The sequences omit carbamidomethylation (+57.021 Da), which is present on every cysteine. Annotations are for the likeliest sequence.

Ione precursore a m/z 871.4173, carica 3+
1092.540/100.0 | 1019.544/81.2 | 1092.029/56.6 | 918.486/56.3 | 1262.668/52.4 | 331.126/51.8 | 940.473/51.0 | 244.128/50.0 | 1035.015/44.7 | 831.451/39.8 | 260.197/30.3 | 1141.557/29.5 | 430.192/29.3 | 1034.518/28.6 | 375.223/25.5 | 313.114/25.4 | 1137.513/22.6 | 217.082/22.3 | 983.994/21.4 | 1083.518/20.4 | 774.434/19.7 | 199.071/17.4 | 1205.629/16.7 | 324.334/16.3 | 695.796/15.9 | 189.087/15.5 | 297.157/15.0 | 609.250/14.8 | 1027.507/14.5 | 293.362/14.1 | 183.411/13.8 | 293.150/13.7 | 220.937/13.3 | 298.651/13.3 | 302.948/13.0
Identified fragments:
- a2, 189.09
- b2-H2O, 199.07
- b2, 217.08
- VGS internal, 244.13
- y2, 260.20
- b3-H2O, 313.11
- b3, 331.13
- y3, 375.22
- b4, 430.19
- y7, 774.43
- y8, 831.45
- y9, 918.49
- y19 2+, 940.47
- y20 2+, 983.99
- y10, 1019.54
- y21 2+, 1034.52
- y21 2+ M+1, 1035.02
- y22-NH3 2+, 1083.52
- y22 2+, 1092.03
- y22 2+ M+1, 1092.54
- y23 2+, 1141.56
- y12, 1205.63
- y13, 1262.67
Candidate sequences: {"DTNVDTSPVEGNVGSVTSGSALQDLK with a sodium ion in place of a proton (+21.982 Da) (unlocalised)": "90%"}
Source protein: Uncharacterized protein (RvY_04858-1, A0A1D1UT19)
Protein positions: 236-261
Neutral mass: 2611.230 Da

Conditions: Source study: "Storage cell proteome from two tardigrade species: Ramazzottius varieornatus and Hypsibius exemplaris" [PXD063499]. Organisms in this study: Ramazzottius varieornatus and Hypsibius exemplaris. Experimental condition: material: storage cells; treatment: starved 48 h. Digestion enzyme: trypsin. Mass spectrometer Orbitrap Exploris 480, fragmentation HCD.